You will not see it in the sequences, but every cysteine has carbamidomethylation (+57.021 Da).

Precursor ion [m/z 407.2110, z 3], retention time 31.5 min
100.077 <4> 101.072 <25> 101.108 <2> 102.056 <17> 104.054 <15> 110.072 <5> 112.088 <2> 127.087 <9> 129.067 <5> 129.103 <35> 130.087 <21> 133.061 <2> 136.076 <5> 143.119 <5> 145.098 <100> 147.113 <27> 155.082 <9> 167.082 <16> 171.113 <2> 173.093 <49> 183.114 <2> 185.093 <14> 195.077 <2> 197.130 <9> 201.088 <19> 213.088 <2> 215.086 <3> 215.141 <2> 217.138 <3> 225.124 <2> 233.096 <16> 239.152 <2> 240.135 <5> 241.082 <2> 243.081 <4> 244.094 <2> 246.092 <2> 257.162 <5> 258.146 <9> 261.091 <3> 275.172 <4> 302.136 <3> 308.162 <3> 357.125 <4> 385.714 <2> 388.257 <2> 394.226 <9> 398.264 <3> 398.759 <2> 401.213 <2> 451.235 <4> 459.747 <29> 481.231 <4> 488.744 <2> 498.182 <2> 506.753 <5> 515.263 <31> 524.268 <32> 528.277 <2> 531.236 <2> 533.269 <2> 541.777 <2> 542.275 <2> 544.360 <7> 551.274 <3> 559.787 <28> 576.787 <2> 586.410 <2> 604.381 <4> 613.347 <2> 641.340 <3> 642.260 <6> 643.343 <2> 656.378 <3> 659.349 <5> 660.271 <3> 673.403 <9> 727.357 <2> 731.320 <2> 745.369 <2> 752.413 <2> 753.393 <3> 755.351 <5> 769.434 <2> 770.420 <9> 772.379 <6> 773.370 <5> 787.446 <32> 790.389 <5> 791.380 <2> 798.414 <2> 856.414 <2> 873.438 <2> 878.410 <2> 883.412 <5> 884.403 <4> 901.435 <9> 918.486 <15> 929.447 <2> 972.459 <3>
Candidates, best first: {"TAEMNERLQK": "99%"}
PTMs: none
Elemental formula: C49H86N16O18S
Calculated mass: 1218.6027 Da
Precursor error: +7.0 ppm
From protein: SWI/SNF-related matrix-associated actin-dependent regulator of chromatin subfamily A member 1 (SMARCA1, P28370)
Position in protein: 688-697
Precursor neutral mass: 1218.611 Da
Fragment matches: imm. Q = 101.072, imm. K = 101.108, imm. E = 102.056, imm. M = 104.054, imm. R-NH3 = 112.088, y1-H2O = 129.103, y1-NH3 = 130.087, a2 = 145.098, y1 = 147.113, b2-H2O = 155.082, b2 = 173.093, internal AE = 201.088, internal EM-CO = 233.096, internal EM-H2O = 243.081, internal NE = 244.094, internal MN = 246.092, y2-H2O = 257.162, y2-NH3 = 258.146, internal EM = 261.091, y2 = 275.172, b3 = 302.136, y6-NH3++ = 385.714, y3 = 388.257, y6++ = 394.226, y7-NH3++ = 451.235, y7++ = 459.747, y8-H2O++ = 515.263, y8++ = 524.268, internal MNER = 531.236, y4 = 544.360, y9-NH3++ = 551.274, y9++ = 559.787, y5-NH3 = 656.378, y5 = 673.403, y6-H2O = 769.434, y6-NH3 = 770.420, y6 = 787.446, y7 = 918.486

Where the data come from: The biological source of the sample is Homo sapiens. The protease here was trypsin. Note that fragmentation was by HCD.